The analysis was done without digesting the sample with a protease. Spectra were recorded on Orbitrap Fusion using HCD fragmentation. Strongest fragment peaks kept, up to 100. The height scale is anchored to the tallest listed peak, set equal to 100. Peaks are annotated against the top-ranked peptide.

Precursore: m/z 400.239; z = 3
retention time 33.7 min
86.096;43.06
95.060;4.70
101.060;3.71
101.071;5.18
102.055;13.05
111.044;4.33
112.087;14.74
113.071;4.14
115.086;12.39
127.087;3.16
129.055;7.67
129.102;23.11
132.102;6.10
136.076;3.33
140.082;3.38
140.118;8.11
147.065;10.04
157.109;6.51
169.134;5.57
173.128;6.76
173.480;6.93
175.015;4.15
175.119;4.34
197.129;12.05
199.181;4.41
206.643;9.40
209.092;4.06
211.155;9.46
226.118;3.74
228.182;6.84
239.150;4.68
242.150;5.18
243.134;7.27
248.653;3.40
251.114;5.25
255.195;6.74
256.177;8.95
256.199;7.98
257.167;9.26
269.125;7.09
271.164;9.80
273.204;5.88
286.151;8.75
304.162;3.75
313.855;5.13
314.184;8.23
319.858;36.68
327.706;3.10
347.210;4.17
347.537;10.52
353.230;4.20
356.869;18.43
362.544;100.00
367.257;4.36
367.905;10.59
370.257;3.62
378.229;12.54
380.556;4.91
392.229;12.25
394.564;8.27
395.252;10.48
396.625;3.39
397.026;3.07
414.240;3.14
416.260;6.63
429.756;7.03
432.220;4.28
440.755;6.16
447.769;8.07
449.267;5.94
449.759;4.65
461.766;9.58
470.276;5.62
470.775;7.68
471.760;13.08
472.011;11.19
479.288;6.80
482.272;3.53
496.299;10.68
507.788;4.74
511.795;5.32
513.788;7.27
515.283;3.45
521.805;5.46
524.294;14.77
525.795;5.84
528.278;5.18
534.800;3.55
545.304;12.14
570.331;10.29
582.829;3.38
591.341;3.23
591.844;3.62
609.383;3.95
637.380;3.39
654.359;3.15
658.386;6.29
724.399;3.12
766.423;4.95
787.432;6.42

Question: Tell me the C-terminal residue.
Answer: Leucine or isoleucine [L/I].

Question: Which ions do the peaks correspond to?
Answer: 132.102: y_1 | 416.260: y_3 | 545.304: y_4 | 658.386: y_5 | 787.432: y_6 | 521.805: y_8 2+ | 256.177: b_2 | 206.643: b_3 2+ | 271.164: b_4 2+ | 327.706: b_5 2+ | 392.229: b_6 2+ | 470.276: b_7 2+ | 242.150: y_2-H2O | 243.134: y_2-NH3 | 528.278: y_4-NH3 | 239.150: b_2-NH3 | 395.252: b_3-NH3 | 524.294: b_4-NH3 | 637.380: b_5-NH3 | 766.423: b_6-NH3 | 461.766: b_7-NH3 2+ | 525.795: b_8-NH3 2+ | 228.182: a_2 | 394.564: precursor-NH3 3+ | 86.096: immonium L/I | 101.071: immonium Q | 102.055: immonium E | 112.087: immonium R-NH3

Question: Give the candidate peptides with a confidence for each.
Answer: RVRELERQL (99%)